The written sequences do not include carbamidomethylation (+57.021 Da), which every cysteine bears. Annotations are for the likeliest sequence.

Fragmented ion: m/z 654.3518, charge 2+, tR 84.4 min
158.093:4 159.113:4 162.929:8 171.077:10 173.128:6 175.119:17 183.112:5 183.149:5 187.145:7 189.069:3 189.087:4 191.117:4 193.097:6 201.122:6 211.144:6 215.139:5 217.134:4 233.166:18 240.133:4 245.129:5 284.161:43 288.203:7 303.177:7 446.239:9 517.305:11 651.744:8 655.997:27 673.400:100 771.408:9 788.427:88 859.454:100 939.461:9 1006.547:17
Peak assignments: [(175.119, "y1 +R"), (303.177, "y3 +AG"), (517.305, "y5 +TL"), (673.400, "y7 +GV"), (788.427, "y8 +N[Deamidated]"), (859.454, "y9 +A"), (1006.547, "y10 +F"), (189.087, "b2 +ST"), (158.093, "y1-NH3"), (771.408, "y8-NH3"), (171.077, "b2-H2O"), (284.161, "b3-H2O"), (173.128, "internal VT-CO"), (183.112, "internal VT-H2O"), (187.145, "internal TL-CO"), (201.122, "internal VT"), (215.139, "internal TL")]
ID: STLFAN[Deamidated]GVTLAGR - almost certain, 99%
Mass error: +0.7 ppm; Share of listed intensity explained: 77%; Cleavages seen: 8 of 12; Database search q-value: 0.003; Measured neutral mass: 1306.689 Da

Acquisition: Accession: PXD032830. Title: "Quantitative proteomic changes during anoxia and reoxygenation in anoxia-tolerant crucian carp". Tissue lysis, acetone precipitation, reduction and alkylation, trypsin digestion, ZipTip C18 cleanup; nano-LC on a 50 cm PepMap C18 column with a Q Exactive, data-dependent top-10 HCD, label-free quantification. Recorded for this sample: organism: Carassius carassius. Peptides were produced with trypsin as the protease. Acquisition was done on Q Exactive.